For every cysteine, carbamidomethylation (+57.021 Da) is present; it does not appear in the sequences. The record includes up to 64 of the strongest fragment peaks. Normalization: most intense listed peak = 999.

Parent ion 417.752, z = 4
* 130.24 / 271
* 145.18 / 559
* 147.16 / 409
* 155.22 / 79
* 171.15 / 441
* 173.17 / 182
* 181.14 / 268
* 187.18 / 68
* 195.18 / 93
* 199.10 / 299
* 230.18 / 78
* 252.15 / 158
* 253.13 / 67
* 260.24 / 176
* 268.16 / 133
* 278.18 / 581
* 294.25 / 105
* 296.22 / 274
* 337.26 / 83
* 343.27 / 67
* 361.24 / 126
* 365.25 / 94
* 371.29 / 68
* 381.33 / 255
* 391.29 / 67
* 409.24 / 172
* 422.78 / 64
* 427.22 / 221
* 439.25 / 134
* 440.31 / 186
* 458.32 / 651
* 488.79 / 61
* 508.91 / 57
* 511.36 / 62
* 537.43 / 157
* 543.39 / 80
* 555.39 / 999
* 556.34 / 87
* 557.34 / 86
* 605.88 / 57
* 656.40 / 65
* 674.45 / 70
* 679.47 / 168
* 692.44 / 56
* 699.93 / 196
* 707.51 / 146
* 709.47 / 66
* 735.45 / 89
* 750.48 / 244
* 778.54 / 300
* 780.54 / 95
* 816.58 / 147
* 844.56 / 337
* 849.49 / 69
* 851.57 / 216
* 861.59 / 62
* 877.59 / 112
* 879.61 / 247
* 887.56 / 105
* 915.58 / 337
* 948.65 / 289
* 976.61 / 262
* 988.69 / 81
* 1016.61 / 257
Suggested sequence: PTAGLLRPAVHPPTIK
Probability correct: 0.99
Modified residues: none
Formula: C77H130N22O19
Cleavages seen: 11 of 15
Organism: Prymnesium parvum
Measured neutral mass: 1666.979 Da
Ion assignments:
y5 555.39
y4 458.32
y5++ 278.18
a2 171.15
y1 147.16
b2 199.10
b2-H2O or y3++ 181.14
b10 976.61
y13++ 699.93
b5 440.31
y2 260.24
b3-H2O 252.15
y5-H2O 537.43
b9++ 439.25
y3 361.24
b9 877.59
y14++ 735.45
y5 isotope 556.34
y6-H2O 674.45
y3-H2O 343.27
b7 709.47
y8-H2O++ 422.78
b10++ 488.79

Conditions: The origin of the sample is Prymnesium parvum. The sample: strain: 12B1; material: lyophilized cell pellet; extract: tryptic peptides (urea/SDS lysate). The peptides result from digestion with trypsin. Which instrument and fragmentation? Orbitrap Fusion and HCD. Expect fragment mass errors of up to 0.5 m/z.